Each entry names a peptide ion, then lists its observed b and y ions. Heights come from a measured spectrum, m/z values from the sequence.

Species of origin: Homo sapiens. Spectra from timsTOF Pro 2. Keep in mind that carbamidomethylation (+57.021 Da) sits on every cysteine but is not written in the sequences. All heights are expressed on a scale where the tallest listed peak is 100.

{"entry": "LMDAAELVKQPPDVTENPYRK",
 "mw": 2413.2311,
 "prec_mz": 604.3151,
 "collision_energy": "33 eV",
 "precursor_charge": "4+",
 "peak_list": {"245.132": [50, "b(2)"], "360.159": [50, "b(3)"], "563.330": [66, "y(4)"], "609.809": [66, "y(10)++"], "631.276": [76, "b(6)"], "658.336": [100, "y(11)++"], "677.373": [46, "y(5)"], "704.861": [50, "b(13)++"], "786.412": [54, "y(13)++"], "806.416": [97, "y(6)"], "835.947": [70, "y(14)++"], "843.428": [38, "b(8)"], "907.463": [29, "y(7)"], "1006.532": [17, "y(8)"], "1121.559": [18, "y(9)"], "1218.611": [68, "y(10)"], "1315.664": [29, "y(11)"]}}

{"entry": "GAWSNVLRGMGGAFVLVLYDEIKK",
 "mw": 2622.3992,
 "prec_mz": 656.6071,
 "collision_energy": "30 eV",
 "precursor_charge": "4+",
 "peak_list": {"402.177": [37, "b(4)"], "454.758": [78, "y(7)++"], "517.334": [39, "y(4)"], "536.771": [65, "b(10)++"], "560.834": [100, "y(9)++"], "615.289": [57, "b(6)"], "632.361": [80, "y(5)"], "752.380": [94, "b(15)++"], "776.443": [88, "y(14)++"], "795.425": [72, "y(6)"], "908.509": [73, "y(7)"], "1007.577": [50, "y(8)"], "1111.622": [86, "y(20)++"], "1120.661": [62, "y(9)"], "1129.557": [69, "b(11)"], "1257.616": [66, "b(13)"]}}

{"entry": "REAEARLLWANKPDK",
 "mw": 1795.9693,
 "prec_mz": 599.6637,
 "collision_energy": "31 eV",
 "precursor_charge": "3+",
 "peak_list": {"286.151": [58, "b(2)"], "357.188": [95, "b(3)"], "359.193": [28, "y(3)"], "486.231": [61, "b(4)"], "542.811": [35, "y(9)++"], "598.830": [37, "b(10)++"], "601.330": [85, "y(5)"], "655.852": [61, "b(11)++"], "656.380": [53, "y(11)++"], "672.367": [46, "y(6)"], "719.899": [48, "b(12)++"], "720.902": [100, "y(12)++"], "768.426": [58, "b(13)++"], "825.939": [58, "b(14)++"], "826.453": [46, "b(7)"], "858.447": [72, "y(7)"], "1440.796": [5, "y(12)"]}}

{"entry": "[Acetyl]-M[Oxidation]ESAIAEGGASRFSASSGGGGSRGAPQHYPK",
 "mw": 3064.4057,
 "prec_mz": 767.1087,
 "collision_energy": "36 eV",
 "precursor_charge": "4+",
 "peak_list": {"319.096": [85, "b(2)"], "406.128": [54, "b(3)"], "407.229": [87, "y(3)"], "477.165": [62, "b(4)"], "590.249": [56, "b(5)"], "661.286": [89, "b(6)"], "728.358": [73, "y(15)++"], "769.399": [84, "y(6)"], "850.909": [100, "y(18)++"], "1330.650": [53, "y(28)++"]}}

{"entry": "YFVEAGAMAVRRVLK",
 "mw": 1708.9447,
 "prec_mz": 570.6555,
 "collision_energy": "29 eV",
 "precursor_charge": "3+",
 "peak_list": {"260.197": [11, "y(2)"], "311.139": [31, "b(2)"], "410.207": [13, "b(3)"], "522.329": [11, "y(9)++"], "539.250": [6, "b(4)"], "550.840": [45, "y(10)++"], "586.358": [43, "y(11)++"], "650.880": [83, "y(12)++"], "671.468": [8, "y(5)"], "700.414": [100, "y(13)++"], "773.948": [27, "y(14)++"]}}

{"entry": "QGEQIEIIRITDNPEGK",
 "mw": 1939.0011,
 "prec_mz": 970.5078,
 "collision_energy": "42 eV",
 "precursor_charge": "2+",
 "peak_list": {"430.230": [100, "y(4)"], "544.273": [81, "y(5)"], "659.299": [85, "y(6)"], "685.315": [67, "b(6)"], "1180.668": [65, "b(10)"], "1281.716": [75, "b(11)"], "1396.743": [72, "b(12)"], "1625.886": [68, "y(14)"]}}

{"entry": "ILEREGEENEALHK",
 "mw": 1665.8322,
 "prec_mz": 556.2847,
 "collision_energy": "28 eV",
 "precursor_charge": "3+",
 "peak_list": {"284.172": [18, "y(2)"], "397.256": [18, "y(3)"], "420.714": [26, "y(7)++"], "468.293": [15, "y(4)"], "478.738": [28, "b(8)++"], "513.746": [25, "y(9)++"], "535.759": [2, "b(9)++"], "597.336": [17, "y(5)"], "656.318": [18, "y(11)++"], "698.383": [24, "b(6)"], "711.378": [12, "y(6)"], "720.839": [56, "y(12)++"], "760.871": [5, "b(13)++"], "777.381": [100, "y(13)++"], "827.426": [15, "b(7)"], "840.421": [22, "y(7)"], "956.468": [21, "b(8)"], "1026.485": [9, "y(9)"], "1155.528": [2, "y(10)"], "1270.591": [12, "b(11)"], "1383.675": [9, "b(12)"]}}

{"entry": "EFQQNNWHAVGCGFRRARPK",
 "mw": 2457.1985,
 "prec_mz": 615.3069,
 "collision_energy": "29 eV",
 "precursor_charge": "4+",
 "peak_list": {"277.118": [44, "b(2)"], "405.177": [59, "b(3)"], "533.235": [59, "b(4)"], "542.733": [73, "b(8)++"], "602.828": [56, "y(10)++"], "627.405": [51, "y(5)"], "647.278": [44, "b(5)"], "652.362": [66, "y(11)++"], "687.880": [100, "y(12)++"], "756.410": [91, "y(13)++"], "761.321": [18, "b(6)"], "849.450": [89, "y(14)++"], "906.471": [54, "y(15)++"], "916.408": [35, "b(15)++"]}}

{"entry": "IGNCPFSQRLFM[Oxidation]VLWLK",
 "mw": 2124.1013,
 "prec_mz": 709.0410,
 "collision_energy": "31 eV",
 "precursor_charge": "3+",
 "peak_list": {"285.156": [61, "b(3)"], "445.186": [33, "b(4)"], "530.753": [34, "b(9)++"], "542.239": [37, "b(5)"], "611.362": [43, "y(9)++"], "660.830": [32, "b(11)++"], "675.392": [46, "y(10)++"], "718.908": [28, "y(11)++"], "792.442": [67, "y(12)++"], "805.464": [34, "y(6)"], "840.423": [18, "b(14)++"], "840.968": [100, "y(13)++"], "904.398": [22, "b(8)"], "920.984": [42, "y(14)++"], "1006.516": [50, "y(16)++"]}}

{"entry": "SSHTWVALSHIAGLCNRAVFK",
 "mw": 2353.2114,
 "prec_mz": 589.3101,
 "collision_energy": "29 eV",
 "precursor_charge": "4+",
 "peak_list": {"294.181": [93, "y(2)"], "312.130": [67, "b(3)"], "393.250": [55, "y(3)"], "553.773": [67, "b(10)++"], "568.306": [100, "y(10)++"], "599.257": [55, "b(5)"], "610.315": [92, "b(11)++"], "620.388": [35, "y(5)"], "624.848": [37, "y(11)++"], "693.377": [74, "y(12)++"], "698.326": [41, "b(6)"], "734.431": [88, "y(6)"], "736.893": [59, "y(13)++"], "769.363": [65, "b(7)"], "793.435": [83, "y(14)++"], "810.901": [87, "b(15)++"], "828.954": [37, "y(15)++"], "878.488": [85, "y(16)++"], "894.461": [59, "y(7)"], "969.479": [80, "b(9)"], "1064.567": [39, "y(9)"], "1104.560": [6, "b(20)++"], "1106.538": [48, "b(10)"], "1135.604": [38, "y(10)"]}}

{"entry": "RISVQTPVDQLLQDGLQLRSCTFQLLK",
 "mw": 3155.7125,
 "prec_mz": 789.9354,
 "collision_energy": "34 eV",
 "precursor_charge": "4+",
 "peak_list": {"373.281": [29, "y(3)"], "391.730": [34, "b(7)++"], "441.264": [44, "b(8)++"], "456.293": [30, "b(4)"], "498.777": [42, "b(9)++"], "562.807": [100, "b(10)++"], "576.813": [43, "y(9)++"], "584.352": [26, "b(5)"], "619.349": [41, "b(11)++"], "633.355": [42, "y(10)++"], "675.891": [40, "b(12)++"], "685.399": [86, "b(6)"], "697.385": [45, "y(11)++"], "753.927": [31, "y(12)++"], "782.437": [24, "y(13)++"], "782.452": [60, "b(7)"], "839.951": [38, "y(14)++"], "881.520": [13, "b(8)"], "903.980": [61, "y(15)++"], "946.515": [30, "b(17)++"], "960.522": [58, "y(16)++"], "996.518": [14, "y(8)"], "996.547": [8, "b(9)"], "1017.064": [60, "y(17)++"], "1081.094": [33, "y(18)++"], "1081.108": [24, "b(19)++"], "1124.606": [19, "b(10)"], "1124.624": [21, "b(20)++"], "1138.607": [63, "y(19)++"], "1188.141": [48, "y(20)++"], "1236.668": [50, "y(21)++"], "1237.690": [21, "b(11)"], "1350.774": [26, "b(12)"]}}